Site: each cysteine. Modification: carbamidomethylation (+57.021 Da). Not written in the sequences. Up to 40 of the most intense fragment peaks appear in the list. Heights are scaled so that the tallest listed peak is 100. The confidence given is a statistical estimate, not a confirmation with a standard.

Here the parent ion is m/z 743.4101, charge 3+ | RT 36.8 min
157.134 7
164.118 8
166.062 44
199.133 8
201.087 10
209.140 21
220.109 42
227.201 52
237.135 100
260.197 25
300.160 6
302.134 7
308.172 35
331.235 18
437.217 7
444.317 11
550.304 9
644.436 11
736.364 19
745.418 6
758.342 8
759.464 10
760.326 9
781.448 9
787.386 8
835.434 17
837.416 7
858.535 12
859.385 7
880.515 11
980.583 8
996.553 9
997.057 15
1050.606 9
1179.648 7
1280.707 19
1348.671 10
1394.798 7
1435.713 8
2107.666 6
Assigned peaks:
ion	m/z
y2	260.197
y3	331.235
y4	444.317
y6	644.436
y7	781.448
y8	880.515
y10	1050.606
y11	1179.648
y12	1280.707
y19^2	996.553
b2	237.135
b3	308.172
b4	437.217
b5	550.304
b7	736.364
b8	835.434
a2	209.140
internal-AE	201.087
internal-TEA	302.134
y19^2 13C	997.057
Candidate peptides:
* VHAELADVLTEAVVDSILAIK with a sodium ion in place of a proton (+21.982 Da) (unlocalised), probability 0.90
Species: Homo sapiens | Precursor neutral mass: 2227.208 Da

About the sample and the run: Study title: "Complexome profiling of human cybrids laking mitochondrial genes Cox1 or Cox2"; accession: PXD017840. The specimen is from Homo sapiens. Experimental condition: run type: fraction series; strain: 143B osteosarcoma-derived cybrid; genotype: lacking mitochondrial MT-CO1 (Cox1); extract: blue-native gel slice, in-gel tryptic digest; fraction: 36. Enzyme: trypsin. The fragmentation method was HCD, and the measurements were made on Q Exactive.